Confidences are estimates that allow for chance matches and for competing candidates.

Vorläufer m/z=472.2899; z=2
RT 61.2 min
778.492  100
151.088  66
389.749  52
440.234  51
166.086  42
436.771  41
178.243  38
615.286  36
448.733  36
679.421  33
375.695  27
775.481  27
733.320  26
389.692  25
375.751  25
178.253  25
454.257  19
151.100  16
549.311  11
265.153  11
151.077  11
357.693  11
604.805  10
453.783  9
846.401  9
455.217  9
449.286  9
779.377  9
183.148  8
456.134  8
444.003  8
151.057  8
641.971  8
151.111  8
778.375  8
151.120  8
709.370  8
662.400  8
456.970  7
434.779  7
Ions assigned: y1 (166.086), y2 (265.153), y5 (549.311), y6 (662.400), y7 (775.481), y8++ (436.771), b7 (679.421), b8 (778.492), b8++ (389.749), b2-H2O (151.088)
Candidate: APLLRGAVF
Probability: 99%
Modified residues: none
Precursor mass error: +0.2 ppm
Bonds covered: 6 of 8
Protein: Tuberin (TSC2, P49815)
Protein positions: 289-297
Organism: Homo sapiens
Neutral mass: 942.565 Da
Order taken from the database: R5-A7

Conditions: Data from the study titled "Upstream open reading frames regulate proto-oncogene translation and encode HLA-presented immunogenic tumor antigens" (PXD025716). Taxon: Homo sapiens. Experimental condition: material: CD34-enriched hematopoietic progenitor cells from mobilized blood; clinical group: benign (no hematological malignancy); extract: HLA class I peptides (W6/32 immunoaffinity); method: nano-LC-MS/MS, Orbitrap Fusion Lumos, CID, positive. Digestion enzyme: none used. Dissociation method: CID.